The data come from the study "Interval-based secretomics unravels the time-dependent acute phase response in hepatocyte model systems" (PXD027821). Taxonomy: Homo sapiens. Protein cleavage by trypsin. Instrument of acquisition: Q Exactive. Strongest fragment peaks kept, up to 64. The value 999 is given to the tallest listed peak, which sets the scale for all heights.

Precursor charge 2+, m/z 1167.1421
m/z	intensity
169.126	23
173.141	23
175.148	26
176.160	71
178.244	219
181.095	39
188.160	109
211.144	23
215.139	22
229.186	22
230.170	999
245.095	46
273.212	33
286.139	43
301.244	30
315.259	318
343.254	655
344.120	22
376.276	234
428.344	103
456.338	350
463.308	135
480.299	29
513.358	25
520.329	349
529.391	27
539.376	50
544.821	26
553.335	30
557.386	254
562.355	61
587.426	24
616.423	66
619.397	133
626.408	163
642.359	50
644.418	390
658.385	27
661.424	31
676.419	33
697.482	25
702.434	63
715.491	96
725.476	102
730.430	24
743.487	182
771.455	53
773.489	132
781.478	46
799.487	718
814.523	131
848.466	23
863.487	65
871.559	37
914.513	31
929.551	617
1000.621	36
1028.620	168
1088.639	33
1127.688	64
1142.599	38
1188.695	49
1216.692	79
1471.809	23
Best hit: [TMT6plex]-LITSVADVVNNDPM[Oxidation]VGSK[TMT6plex]
Confidence: 99%
Matched intensity: 82%; Backbone bonds with an ion: 14 of 17; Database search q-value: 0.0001; Source protein: Glycogen phosphorylase, liver form (PYGL, P06737); Residues: 623-640; Order not fixed by the main ion series: N10-D12, P13-M14
Peak annotations: 215.14 [int. IT]; 230.17 [cleaved tag]; 245.10 [int. PM[Oxidation]]; 286.14 [int. VAD]; 315.26 [a1]; 343.25 [b1]; 344.12 [int. NND]; 376.28 [y1]; 428.34 [a2]; 456.34 [b2]; 463.31 [y2]; 520.33 [y3]; 529.39 [a3]; 539.38 [b3-H2O]; 557.39 [b3]; 616.42 [a4]; 619.40 [y4]; 626.41 [b4-H2O]; 644.42 [b4]; 702.43 [y5-CH4SO]; 715.49 [a5]; 725.48 [b5-H2O]; 743.49 [b5]; 799.49 [y6-CH4SO]; 814.52 [b6]; 863.49 [y6]; 914.51 [y7-CH4SO]; 929.55 [b7]; 1000.62 [a8]; 1028.62 [b8]; 1127.69 [b9]; 1142.60 [y9-CH4SO]